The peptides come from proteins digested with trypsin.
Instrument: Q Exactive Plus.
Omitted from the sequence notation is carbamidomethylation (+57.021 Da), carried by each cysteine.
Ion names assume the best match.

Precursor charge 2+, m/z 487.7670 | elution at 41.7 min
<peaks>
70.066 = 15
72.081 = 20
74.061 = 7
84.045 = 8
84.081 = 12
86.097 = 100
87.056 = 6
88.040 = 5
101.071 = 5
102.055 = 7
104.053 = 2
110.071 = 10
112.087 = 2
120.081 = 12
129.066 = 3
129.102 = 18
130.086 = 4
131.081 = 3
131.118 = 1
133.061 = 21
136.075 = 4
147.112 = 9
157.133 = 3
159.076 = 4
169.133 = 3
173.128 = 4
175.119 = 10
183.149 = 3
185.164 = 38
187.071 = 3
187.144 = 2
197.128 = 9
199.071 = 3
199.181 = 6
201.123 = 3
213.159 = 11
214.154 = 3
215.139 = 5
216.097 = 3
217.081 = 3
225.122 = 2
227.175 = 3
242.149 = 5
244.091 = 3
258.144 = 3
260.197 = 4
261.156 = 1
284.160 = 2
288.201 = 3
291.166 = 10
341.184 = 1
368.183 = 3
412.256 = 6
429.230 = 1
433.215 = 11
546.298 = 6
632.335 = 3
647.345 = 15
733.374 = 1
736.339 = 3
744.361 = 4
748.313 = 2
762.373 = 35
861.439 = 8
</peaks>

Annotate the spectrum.
m/z 72.08: Imm-V
m/z 74.06: Imm-T
m/z 86.10: Imm-L/I
m/z 87.06: Imm-N
m/z 88.04: Imm-D
m/z 112.09: Imm-R-NH3
m/z 175.12: y1
m/z 185.16: a2
m/z 187.14: internal-TL-CO
m/z 197.13: internal-TL-H2O
m/z 199.07: internal-DT-H2O
m/z 213.16: b2
m/z 215.14: internal-TL
m/z 217.08: internal-DT
m/z 429.23: b4
m/z 433.22: y4
m/z 546.30: y5
m/z 647.35: y6
m/z 744.36: y7-H2O
m/z 762.37: y7
m/z 861.44: y8

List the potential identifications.
IVDTLGNSR [99%]

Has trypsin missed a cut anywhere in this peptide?
It has none.

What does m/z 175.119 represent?
m/z 175.119 = y1; the last residue (R), charge 1+.